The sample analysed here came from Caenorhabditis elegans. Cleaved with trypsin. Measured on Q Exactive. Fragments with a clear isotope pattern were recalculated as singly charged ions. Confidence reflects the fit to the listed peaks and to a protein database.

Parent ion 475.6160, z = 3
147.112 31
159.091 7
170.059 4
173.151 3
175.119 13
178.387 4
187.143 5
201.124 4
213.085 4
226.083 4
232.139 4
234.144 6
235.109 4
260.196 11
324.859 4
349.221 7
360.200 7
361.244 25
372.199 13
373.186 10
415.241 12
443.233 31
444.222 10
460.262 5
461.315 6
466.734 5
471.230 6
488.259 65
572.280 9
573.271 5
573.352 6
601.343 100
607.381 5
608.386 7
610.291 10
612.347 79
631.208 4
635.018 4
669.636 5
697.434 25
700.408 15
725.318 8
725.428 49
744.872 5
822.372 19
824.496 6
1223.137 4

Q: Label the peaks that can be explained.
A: y1 (175.119) | y2 (232.139) | y3 (360.200) | y4 (488.259) | y5 (601.343) | y6 (700.408) | b5 (612.347) | b6 (725.428) | b7 (824.496) | y4-NH3 (471.230) | a6 (697.434)

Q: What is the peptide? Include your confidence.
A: LRLDNIVIQQGR
Certainty: 99%

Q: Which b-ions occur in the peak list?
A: b5, b6 and b7.

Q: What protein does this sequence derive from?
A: Chromatin-remodeling complex ATPase chain isw-1 (isw-1, P41877), residues 577 to 588.